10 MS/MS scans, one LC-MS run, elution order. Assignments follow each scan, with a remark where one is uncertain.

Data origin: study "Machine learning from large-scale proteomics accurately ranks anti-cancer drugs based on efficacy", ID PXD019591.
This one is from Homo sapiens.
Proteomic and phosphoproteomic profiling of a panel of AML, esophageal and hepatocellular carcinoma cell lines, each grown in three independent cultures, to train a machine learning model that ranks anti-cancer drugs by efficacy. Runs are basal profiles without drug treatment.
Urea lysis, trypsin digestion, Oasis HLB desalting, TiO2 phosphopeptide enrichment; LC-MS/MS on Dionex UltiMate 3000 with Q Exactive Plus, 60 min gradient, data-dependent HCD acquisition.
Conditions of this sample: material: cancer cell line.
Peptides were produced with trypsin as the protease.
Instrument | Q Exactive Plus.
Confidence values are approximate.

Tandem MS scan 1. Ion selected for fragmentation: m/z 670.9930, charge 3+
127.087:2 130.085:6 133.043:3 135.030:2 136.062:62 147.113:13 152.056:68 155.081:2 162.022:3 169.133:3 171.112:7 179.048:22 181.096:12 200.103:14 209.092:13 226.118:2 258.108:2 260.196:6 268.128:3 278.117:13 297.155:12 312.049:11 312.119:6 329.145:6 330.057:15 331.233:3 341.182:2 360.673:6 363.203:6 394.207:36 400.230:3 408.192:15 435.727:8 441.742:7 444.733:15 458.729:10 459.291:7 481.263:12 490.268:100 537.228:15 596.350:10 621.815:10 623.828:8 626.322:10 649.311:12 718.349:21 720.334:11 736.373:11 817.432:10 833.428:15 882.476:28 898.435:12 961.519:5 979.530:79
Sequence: QPAQELS[+79.9663]PTPGGTAHQALK (high); alternatively QPAQELSPT[+79.9663]PGGTAHQALK (very low)
Positional isomers that this scan does not fully resolve.
Molecular formula: C83H136N25O31P; Observed mass: 2009.957 Da
Fragment matches for the leading candidate: 147.113 y1, 260.196 y2, 331.233 y3, 459.291 y4, 596.350 y5, 882.476 y9, 441.742 y9++, 979.530 y10, 490.268 y10++, 226.118 b2, 297.155 b3, 130.085 y1-NH3, 961.519 y10-H2O, 481.263 y10-H2O++, 623.828 y13-H3PO4++, 209.092 b2-NH3, 537.228 b5-NH3, 127.087 int(PG-CO), 155.081 int(PG), 200.103 int(AQ), 258.108 int(QE), 329.145 int(AQE)

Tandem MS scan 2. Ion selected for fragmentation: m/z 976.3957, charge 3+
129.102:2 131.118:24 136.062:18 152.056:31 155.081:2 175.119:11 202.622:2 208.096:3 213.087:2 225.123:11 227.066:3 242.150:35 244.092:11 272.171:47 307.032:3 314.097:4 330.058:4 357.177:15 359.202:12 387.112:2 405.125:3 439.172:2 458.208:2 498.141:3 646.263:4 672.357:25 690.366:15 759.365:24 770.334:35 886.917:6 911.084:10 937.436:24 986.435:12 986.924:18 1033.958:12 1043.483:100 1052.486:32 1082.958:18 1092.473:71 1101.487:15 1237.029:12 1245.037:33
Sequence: LQDSSDPDTGSEEEGSSRLS[+79.9663]PPHS[+79.9663]PR (low); alternatively LQDSSDPDTGS[+79.9663]EEEGSSRLSPPHS[+79.9663]PR (very low); alternatively LQDSSDPDTGSEEEGSS[+79.9663]RLSPPHS[+79.9663]PR (very low); alternatively LQDSSDPDT[+79.9663]GSEEEGSSRLSPPHS[+79.9663]PR (very low)
Positional isomers that this scan does not fully resolve.
Observed mass: 2926.165 Da
Fragment matches for the leading candidate: 175.119 y1, 272.171 y2, 439.172 y3, 770.334 y6, 242.150 b2, 357.177 b3, 646.263 b6, 672.357 y6-H3PO4, 986.435 y18-H3PO4++, 1092.473 y20-H3PO4++, 225.123 b2-NH3, 986.924 b19-H2O++, 213.087 int(DP), 244.092 int(QD), 405.125 int(DSSD)

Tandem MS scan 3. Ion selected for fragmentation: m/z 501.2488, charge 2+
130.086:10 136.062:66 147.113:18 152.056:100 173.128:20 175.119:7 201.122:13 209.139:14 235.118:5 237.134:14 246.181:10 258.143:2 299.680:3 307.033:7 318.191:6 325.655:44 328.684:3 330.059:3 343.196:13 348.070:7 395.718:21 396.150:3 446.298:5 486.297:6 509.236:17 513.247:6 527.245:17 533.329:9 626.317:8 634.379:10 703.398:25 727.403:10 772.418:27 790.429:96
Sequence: ISS[+79.9663]TSSLVK (very high)
Molecular formula: C39H73N10O18P; Observed mass: 1000.483 Da
Fragment matches: 147.113 y1, 246.181 y2, 446.298 y4, 533.329 y5, 634.379 y6, 201.122 b2, 130.086 y1-NH3, 703.398 y7-H3PO4, 790.429 y8-H3PO4, 395.718 y8-H3PO4++, 173.128 a2

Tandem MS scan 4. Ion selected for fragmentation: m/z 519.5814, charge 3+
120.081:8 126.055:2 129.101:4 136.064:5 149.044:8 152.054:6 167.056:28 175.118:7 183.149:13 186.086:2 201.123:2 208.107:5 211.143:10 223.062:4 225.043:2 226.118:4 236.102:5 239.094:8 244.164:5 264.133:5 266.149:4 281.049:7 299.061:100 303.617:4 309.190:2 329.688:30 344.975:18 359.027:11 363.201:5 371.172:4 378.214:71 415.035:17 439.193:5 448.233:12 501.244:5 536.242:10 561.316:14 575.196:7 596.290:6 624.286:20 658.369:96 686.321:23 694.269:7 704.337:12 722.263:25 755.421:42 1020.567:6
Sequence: GQSS[+79.9663]PPPAPPIC[+57.0215]LR (high); alternatively GQS[+79.9663]SPPPAPPIC[+57.0215]LR (very low)
Positional isomers that this scan does not fully resolve.
Molecular formula: C64H106N19O22PS; Observed mass: 1555.722 Da
Fragment matches for the leading candidate: 175.118 y1, 448.233 y3, 561.316 y4, 658.369 y5, 329.688 y5++, 755.421 y6, 378.214 y6++, 1020.567 y9, 686.321 y12++, 186.086 b2, 439.193 b5-H3PO4, 536.242 b6-H3PO4, 704.337 b8-H3PO4, 183.149 int(PI-CO), 211.143 int(PI), 266.149 int(PPA), 363.201 int(PPPA), 371.172 int(PIC[+57.0215])

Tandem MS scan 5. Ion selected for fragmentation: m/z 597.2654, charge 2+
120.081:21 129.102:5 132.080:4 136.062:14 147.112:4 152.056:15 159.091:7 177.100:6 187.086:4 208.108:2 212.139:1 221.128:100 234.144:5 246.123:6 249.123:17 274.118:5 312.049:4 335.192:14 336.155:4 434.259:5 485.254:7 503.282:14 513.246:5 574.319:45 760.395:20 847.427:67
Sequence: TFSWAS[+79.9663]VTSK (very high)
Molecular formula: C51H77N12O19P; Observed mass: 1192.516 Da
Fragment matches: 147.112 y1, 234.144 y2, 335.192 y3, 434.259 y4, 249.123 b2, 336.155 b3, 129.102 y1-H2O, 503.282 y5-H3PO4, 574.319 y6-H3PO4, 760.395 y7-H3PO4, 847.427 y8-H3PO4, 221.128 a2, 246.123 int(SW-CO), 274.118 int(SW), 120.081 F immonium, 159.091 W immonium

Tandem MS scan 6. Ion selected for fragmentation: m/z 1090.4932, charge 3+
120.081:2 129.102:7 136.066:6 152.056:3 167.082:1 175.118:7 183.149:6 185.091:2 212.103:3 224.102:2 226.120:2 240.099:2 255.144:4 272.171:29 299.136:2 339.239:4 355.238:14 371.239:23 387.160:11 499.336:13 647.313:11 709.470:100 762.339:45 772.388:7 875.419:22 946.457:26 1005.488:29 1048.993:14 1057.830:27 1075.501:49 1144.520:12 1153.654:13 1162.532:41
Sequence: RDDFLDLAESPNAS[+79.9663]DTEC[+57.0215]SDEIPLKVPR (high); alternatively RDDFLDLAES[+79.9663]PNASDTEC[+57.0215]SDEIPLKVPR (very low)
Positional isomers that this scan does not fully resolve.
Molecular formula: C134H214N37O54PS; Observed mass: 3268.458 Da
Fragment matches for the leading candidate: 175.118 y1, 272.171 y2, 371.239 y3, 499.336 y4, 709.470 y6, 355.238 y6++, 1153.654 y10, 772.388 y13++, 387.160 b3, 647.313 b5, 762.339 b6, 875.419 b7, 946.457 b8, 1075.501 b9, 1162.532 b10, 255.144 y2-NH3, 1005.488 y18-H3PO4++, 1048.993 y19-H3PO4++, 1144.520 b10-H2O, 1057.830 parent-H3PO4+++, 167.082 int(SP-H2O), 185.091 int(SP), 212.103 int(PN), 299.136 int(SPN), 339.239 int(PLK), 120.081 F immonium

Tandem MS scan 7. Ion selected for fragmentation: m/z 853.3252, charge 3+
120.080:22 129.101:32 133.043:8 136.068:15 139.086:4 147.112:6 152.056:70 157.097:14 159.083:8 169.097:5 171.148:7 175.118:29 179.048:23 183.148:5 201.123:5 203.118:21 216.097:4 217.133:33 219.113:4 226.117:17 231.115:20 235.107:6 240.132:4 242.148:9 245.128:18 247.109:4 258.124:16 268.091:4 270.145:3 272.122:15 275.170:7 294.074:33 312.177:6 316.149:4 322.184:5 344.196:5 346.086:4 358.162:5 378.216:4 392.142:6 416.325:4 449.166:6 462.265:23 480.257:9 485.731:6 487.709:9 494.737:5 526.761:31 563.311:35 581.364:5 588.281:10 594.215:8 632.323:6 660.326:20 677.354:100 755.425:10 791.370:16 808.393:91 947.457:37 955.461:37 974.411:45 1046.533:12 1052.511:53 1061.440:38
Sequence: GVDFES[+79.9663]SEDDDDDPFMNTSSLR (low); alternatively GVDFESS[+79.9663]EDDDDDPFMNTSSLR (very low)
Positional isomers that this scan does not fully resolve.
Observed mass: 2556.954 Da
Fragment matches for the leading candidate: 175.118 y1, 462.265 y4, 563.311 y5, 677.354 y6, 808.393 y7, 955.461 y8, 1052.511 y9, 526.761 y9++, 157.097 b2, 272.122 b3, 660.326 y6-NH3, 791.370 y7-NH3, 139.086 b2-H2O, 129.101 a2, 201.123 int(SL), 216.097 int(NT), 217.133 int(PF-CO), 245.128 int(PF), 346.086 int(DDD), 392.142 int(DFE), 120.080 F immonium

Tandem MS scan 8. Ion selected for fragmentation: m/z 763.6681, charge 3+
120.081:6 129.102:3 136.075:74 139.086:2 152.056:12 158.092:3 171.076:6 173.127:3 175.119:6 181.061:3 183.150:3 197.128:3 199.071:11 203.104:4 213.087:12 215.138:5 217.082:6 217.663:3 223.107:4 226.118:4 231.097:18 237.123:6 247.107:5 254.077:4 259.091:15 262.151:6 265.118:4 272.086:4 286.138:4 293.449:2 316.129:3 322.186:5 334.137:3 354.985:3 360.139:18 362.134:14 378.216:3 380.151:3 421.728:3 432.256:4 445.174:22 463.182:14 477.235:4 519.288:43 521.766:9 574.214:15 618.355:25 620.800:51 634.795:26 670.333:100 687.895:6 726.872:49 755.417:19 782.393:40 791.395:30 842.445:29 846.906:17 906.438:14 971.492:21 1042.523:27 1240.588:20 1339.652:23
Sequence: ESYTEEIVS[+79.9663]EAESHVSGISR (very high)
Molecular formula: C92H146N25O41P; Observed mass: 2287.982 Da
Fragment matches: 175.119 y1, 262.151 y2, 432.256 y4, 519.288 y5, 618.355 y6, 755.417 y7, 378.216 y7++, 842.445 y8, 421.728 y8++, 971.492 y9, 1042.523 y10, 521.766 y10++, 217.082 b2, 158.092 y1-NH3, 1240.588 y12-H3PO4, 620.800 y12-H3PO4++, 1339.652 y13-H3PO4, 670.333 y13-H3PO4++, 726.872 y14-H3PO4++, 791.395 y15-H3PO4++, 906.438 y17-H3PO4++, 199.071 b2-H2O, 362.134 b3-H2O, 463.182 b4-H2O, 203.104 int(TE-CO), 213.087 int(TE-H2O), 231.097 int(TE), 237.123 int(YT-CO), 247.107 int(YT-H2O), 259.091 int(EE), 265.118 int(YT), 360.139 int(TEE), 136.075 Y immonium

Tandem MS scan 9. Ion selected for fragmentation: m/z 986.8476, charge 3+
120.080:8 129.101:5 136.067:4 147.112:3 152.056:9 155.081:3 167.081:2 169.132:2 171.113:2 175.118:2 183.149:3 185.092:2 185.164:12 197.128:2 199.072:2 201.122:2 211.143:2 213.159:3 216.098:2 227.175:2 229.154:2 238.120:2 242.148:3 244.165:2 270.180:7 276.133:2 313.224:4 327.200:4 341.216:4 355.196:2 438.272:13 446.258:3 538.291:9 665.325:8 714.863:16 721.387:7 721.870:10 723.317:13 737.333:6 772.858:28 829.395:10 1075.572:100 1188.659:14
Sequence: VLGASS[+79.9663]PEARPAQEALLLPTGVFQVAEK (moderate); alternatively VLGAS[+79.9663]SPEARPAQEALLLPTGVFQVAEK (very low)
Positional isomers that this scan does not fully resolve.
Observed mass: 2957.521 Da
Fragment matches for the leading candidate: 147.112 y1, 446.258 y4, 721.387 y6, 1075.572 y10, 538.291 y10++, 1188.659 y11, 213.159 b2, 270.180 b3, 341.216 b4, 737.333 b14++, 772.858 b15++, 829.395 b16++, 129.101 y1-H2O, 185.164 a2, 313.224 a4, 171.113 int(LG), 183.149 int(LP-CO), 211.143 int(LP), 216.098 int(GAS), 227.175 int(LL), 242.148 int(LGA), 276.133 int(FQ), 355.196 int(PTGV), 120.080 F immonium

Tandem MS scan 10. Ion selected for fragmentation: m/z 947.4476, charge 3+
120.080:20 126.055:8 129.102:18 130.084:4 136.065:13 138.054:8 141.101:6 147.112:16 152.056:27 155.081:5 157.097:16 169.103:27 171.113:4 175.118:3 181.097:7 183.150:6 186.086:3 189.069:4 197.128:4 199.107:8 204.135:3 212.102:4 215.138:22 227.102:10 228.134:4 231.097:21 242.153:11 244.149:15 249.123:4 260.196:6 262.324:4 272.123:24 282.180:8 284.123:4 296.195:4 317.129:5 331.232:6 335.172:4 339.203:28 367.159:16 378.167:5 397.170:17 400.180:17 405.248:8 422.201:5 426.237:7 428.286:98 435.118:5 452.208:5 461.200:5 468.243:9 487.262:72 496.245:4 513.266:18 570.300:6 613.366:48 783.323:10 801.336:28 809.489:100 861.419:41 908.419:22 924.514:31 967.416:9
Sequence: TEFTQGMILPTMNGES[+79.9663]VDPVGQPALK (moderate); alternatively TEFTQGMILPT[+79.9663]MNGESVDPVGQPALK (very low)
Positional isomers that this scan does not fully resolve.
Observed mass: 2839.321 Da
Fragment matches for the leading candidate: 147.112 y1, 260.196 y2, 331.232 y3, 428.286 y4, 613.366 y6, 809.489 y8, 405.248 y8++, 924.514 y9, 231.097 b2, 378.167 b3, 908.419 b8, 129.102 y1-H2O, 130.084 y1-NH3, 861.419 y17-H3PO4++, 461.200 b4-H2O, 157.097 int(VG), 171.113 int(PT-CO), 181.097 int(PT-H2O), 186.086 int(QG), 189.069 int(GM), 197.128 int(PV), 199.107 int(PT), 249.123 int(FT), 282.180 int(PAL), 317.129 int(QGM), 120.080 F immonium